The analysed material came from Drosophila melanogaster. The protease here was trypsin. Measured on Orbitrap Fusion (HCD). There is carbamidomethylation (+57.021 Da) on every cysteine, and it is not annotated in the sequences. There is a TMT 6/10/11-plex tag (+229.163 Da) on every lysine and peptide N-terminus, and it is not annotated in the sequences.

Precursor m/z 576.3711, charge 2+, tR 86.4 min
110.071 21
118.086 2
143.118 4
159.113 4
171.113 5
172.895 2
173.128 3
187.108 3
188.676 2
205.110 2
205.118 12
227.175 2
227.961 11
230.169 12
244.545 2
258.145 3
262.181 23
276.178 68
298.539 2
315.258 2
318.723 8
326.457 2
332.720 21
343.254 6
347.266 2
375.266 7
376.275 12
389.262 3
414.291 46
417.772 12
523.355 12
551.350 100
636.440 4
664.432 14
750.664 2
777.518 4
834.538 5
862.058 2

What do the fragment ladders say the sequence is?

With a charge of 2+, the precursor at m/z 576.3711 amounts to 1150.728 Da as a neutral molecule.

We read the b series from the N-terminus, starting from a proton (1.007):
b1 343.254: +342.247 = L/I with the terminal +229.16
b2 414.291: +71.037 = A
b3 551.350: +137.059 = H
b4 664.432: +113.082 = L/I
b5 777.518: +113.086 = L/I
b6 834.538: +57.020 = G
Spacing between the final b ion and MH+ minus water: 299.19 = an open gap

Putting the steps together: LAHLLG[299.19 Da]. This is not a full sequence. Mass does not tell L from I, so L stands for either.

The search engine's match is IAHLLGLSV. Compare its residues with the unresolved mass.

Gap 299.19 -> LSV (299.185)
Whole peptide: calculated 1150.728 Da, measured 1150.728.

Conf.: 0.99
Matched peaks:
110.071: imm(H)
118.086: y(1)
143.118: int. LG-CO
171.113: int. LG
187.108: y(2)-H2O
205.118: y(2)
227.175: int. LL
230.169: cleaved tag
258.145: int. GLS
315.258: a(1)
332.720: b(4)++
343.254: b(1)
389.262: b(5)++
414.291: b(2)
417.772: b(6)++
523.355: a(3)
551.350: b(3)
636.440: a(4)
664.432: b(4)
777.518: b(5)
834.538: b(6)